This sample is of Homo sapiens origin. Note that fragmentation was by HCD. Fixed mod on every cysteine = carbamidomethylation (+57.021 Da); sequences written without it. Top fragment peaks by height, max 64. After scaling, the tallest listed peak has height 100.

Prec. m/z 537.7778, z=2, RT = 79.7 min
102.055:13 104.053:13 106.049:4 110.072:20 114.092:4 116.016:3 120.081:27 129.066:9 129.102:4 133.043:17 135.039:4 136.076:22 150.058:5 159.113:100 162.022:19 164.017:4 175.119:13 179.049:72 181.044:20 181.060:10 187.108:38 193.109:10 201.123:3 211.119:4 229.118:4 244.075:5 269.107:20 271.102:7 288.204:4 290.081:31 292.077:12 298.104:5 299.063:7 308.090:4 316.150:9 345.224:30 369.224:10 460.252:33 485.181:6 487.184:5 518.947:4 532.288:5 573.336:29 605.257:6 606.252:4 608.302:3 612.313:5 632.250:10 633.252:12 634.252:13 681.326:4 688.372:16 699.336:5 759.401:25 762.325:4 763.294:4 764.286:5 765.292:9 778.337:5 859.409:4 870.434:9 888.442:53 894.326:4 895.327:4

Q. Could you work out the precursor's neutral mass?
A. 1073.541 Da [(m/z − 1.00728) × 2].

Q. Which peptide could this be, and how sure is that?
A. SVEADIN[Deamidated]GLR (99%)

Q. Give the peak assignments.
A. 102.055 (Imm-E), 159.113 (a2+), 175.119 (y1+), 187.108 (b2+), 201.123 (int. VE-CO), 229.118 (int. VE), 288.204 (y2+), 316.150 (b3+), 345.224 (y3+), 460.252 (y4+), 573.336 (y5+), 759.401 (y7+), 870.434 (y8-H2O+), 888.442 (y8+)

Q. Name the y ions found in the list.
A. y1, y2, y3, y4, y5, y7 and y8.